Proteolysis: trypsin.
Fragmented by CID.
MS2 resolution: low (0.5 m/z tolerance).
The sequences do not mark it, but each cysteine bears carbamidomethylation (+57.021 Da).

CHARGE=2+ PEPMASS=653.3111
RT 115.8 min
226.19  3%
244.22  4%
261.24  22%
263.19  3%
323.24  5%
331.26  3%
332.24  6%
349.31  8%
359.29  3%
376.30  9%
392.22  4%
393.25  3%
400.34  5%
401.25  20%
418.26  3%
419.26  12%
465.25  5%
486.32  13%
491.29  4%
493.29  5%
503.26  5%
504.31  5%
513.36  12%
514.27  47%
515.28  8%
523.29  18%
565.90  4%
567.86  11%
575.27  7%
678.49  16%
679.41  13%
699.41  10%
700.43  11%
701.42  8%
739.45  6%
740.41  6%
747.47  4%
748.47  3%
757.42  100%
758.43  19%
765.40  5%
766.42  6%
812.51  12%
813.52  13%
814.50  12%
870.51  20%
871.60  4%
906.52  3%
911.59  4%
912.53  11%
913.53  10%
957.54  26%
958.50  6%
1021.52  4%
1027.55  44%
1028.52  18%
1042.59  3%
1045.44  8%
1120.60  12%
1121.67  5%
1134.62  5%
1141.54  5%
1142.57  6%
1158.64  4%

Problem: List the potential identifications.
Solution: QGYSLFSFDNK (near certain)

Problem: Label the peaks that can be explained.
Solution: 261.24 (y_2) | 376.30 (y_3) | 523.29 (y_4) | 757.42 (y_6) | 870.51 (y_7) | 957.54 (y_8) | 1120.60 (y_9) | 349.31 (b_3) | 1045.44 (b_9) | 244.22 (y_2-NH3) | 359.29 (y_3-NH3) | 739.45 (y_6-H2O) | 740.41 (y_6-NH3) | 331.26 (b_3-H2O) | 332.24 (b_3-NH3) | 418.26 (b_4-H2O) | 419.26 (b_4-NH3) | 678.49 (b_6-H2O) | 765.40 (b_7-H2O) | 766.42 (b_7-NH3) | 912.53 (b_8-H2O) | 1027.55 (b_9-H2O) | 1141.54 (b_10-H2O) | 1142.57 (b_10-NH3) | 758.43 (y_6 isotope) | 871.60 (y_7 isotope) | 958.50 (y_8 isotope) | 1121.67 (y_9 isotope)

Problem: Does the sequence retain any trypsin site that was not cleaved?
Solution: The peptide contains none.